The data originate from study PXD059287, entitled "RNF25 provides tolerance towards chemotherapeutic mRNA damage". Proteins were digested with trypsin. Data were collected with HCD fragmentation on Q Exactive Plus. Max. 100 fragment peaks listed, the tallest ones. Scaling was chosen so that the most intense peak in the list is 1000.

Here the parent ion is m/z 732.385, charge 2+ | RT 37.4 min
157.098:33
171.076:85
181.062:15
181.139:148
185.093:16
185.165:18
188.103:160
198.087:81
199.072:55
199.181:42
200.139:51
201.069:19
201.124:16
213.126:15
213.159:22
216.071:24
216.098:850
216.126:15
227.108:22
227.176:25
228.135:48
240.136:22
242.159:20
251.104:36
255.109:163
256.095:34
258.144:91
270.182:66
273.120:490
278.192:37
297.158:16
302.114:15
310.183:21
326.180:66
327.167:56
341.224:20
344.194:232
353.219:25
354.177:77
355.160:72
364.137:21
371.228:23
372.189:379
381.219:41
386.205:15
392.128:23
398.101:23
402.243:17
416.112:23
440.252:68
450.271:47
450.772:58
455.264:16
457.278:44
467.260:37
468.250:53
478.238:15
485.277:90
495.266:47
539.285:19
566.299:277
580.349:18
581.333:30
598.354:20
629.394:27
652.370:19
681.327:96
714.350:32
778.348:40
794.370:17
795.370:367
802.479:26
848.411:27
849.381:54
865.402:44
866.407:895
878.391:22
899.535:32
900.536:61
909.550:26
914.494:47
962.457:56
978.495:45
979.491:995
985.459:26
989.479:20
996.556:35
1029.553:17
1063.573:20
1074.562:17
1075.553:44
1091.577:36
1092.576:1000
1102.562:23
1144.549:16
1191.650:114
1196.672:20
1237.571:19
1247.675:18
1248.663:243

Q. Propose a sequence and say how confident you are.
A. NTGVILANDANAER(+6.02) (near certain)

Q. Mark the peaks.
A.
y10	1092.576
y9	979.491
y8	866.407
b2	216.098
b3	273.120
b4	372.189
y7	795.370
y5	566.299
y12	1248.663
a4	344.194
b3-H2O	255.109
a2	188.103
y1	181.139
y11	1191.650
y6	681.327
internal TGV	258.144
b5	485.277
b2-H2O	198.087
b4-H2O	354.177
b4-NH3	355.160
internal GVI	270.182
y9-NH3	962.457
b2-NH3	199.072
y8-NH3	849.381
b5-NH3	468.250
y4	495.266
y10-NH3	1075.553
a5	457.278
internal IL-CO	199.181
y3	381.219
y7-NH3	778.348
b5-H2O	467.260
b3-NH3	256.095
internal GV	157.098
b6-NH3	581.333
internal IL	227.176
internal TGVI	371.228
internal TGV-H2O	240.136
internal VI	213.159
y2	310.183
b6	598.354
b7-NH3	652.370
internal VI-CO	185.165
b6-H2O	580.349
y10-H2O	1074.562
y4-NH3	478.238